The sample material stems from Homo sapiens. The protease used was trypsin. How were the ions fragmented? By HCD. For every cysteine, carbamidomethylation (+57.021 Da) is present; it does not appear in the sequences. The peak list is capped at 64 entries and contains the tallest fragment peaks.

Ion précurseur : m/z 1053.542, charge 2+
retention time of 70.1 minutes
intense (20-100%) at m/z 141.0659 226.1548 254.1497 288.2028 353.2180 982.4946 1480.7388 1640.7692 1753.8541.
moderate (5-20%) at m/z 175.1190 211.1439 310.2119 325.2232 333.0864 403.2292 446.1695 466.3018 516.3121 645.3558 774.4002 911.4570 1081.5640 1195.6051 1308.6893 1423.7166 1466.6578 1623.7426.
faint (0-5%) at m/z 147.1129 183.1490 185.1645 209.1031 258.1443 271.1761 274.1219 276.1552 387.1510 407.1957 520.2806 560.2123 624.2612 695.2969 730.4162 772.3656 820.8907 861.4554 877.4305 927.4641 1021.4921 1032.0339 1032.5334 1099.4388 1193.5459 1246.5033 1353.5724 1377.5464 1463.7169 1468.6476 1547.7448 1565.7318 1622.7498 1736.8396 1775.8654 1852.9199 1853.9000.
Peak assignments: 141.0659: b1 | 175.1190: y1 | 209.1031: internal AH | 226.1548: a2 | 254.1497: b2 | 271.1761: y2-NH3 | 274.1219: internal LC | 288.2028: y2 | 325.2232: a3 | 333.0864: internal CGD | 353.2180: b3 | 403.2292: y3 | 446.1695: internal LCGD | 466.3018: b4 | 516.3121: y4 | 645.3558: y5 | 774.4002: y6 | 820.8907: y14 2+ | 877.4305: y15 2+ | 911.4570: b8 | 982.4946: y8 | 1081.5640: y9 | 1195.6051: b11 | 1308.6893: y11 | 1423.7166: y12 | 1463.7169: y13-NH3 | 1480.7388: y13 | 1622.7498: y14-H2O | 1623.7426: y14-NH3 | 1640.7692: y14 | 1736.8396: y15-NH3 | 1753.8541: y15 | 1852.9199: y16
Rank 1: (+43.01)-PLVLCGDLNVAHEEIDLR, probability 99%
Bond coverage: 17 of 17 | Species: Homo sapiens | Measured neutral mass: 2105.069 Da | Residues the ladder does not order: none